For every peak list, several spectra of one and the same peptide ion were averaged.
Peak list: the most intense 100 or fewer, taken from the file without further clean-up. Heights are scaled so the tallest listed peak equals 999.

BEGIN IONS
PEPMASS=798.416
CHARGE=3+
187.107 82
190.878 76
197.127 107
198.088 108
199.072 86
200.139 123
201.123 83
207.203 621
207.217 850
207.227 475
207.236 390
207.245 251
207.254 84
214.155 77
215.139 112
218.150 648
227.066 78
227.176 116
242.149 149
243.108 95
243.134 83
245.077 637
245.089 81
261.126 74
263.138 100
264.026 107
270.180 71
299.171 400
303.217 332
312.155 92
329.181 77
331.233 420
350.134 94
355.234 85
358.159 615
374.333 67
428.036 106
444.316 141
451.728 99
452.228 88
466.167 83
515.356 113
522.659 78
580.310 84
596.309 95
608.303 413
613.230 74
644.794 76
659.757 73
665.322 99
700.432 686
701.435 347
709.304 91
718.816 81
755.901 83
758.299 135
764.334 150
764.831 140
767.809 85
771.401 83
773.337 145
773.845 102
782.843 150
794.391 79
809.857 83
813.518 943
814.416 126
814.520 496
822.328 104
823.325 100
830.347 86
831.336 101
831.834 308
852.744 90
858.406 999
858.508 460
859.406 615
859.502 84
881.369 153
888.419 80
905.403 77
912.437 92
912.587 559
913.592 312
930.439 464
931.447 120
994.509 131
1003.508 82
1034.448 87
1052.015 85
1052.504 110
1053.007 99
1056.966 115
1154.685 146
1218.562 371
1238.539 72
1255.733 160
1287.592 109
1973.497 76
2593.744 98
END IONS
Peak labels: 218.150 (y2 +AK), 331.233 (y3 +L), 444.316 (y4 +L), 515.356 (y5 +A), 700.432 (y7 +GQ), 813.518 (y8 +L), 912.587 (y9 +V), 1154.685 (y11 +NQ), 1255.733 (y12 +T), 245.077 (b2 +ED), 358.159 (b3 +L), 200.139 (y2-H2O), 201.123 (y2-NH3), 227.066 (b2-H2O), 270.180 (internal VLG), 299.171 (internal LGQ), 701.435 (y7+i), 814.520 (y8+i), 913.592 (y9+i)
ID: EDLLH[+79.9663]GGAHKTNQVLGQALLAK [very strong, 99%]
Formula: C101H170N31O34P
Bonds covered: 11 of 21

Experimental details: The sample was obtained from Escherichia coli. The method of fragmentation was HCD.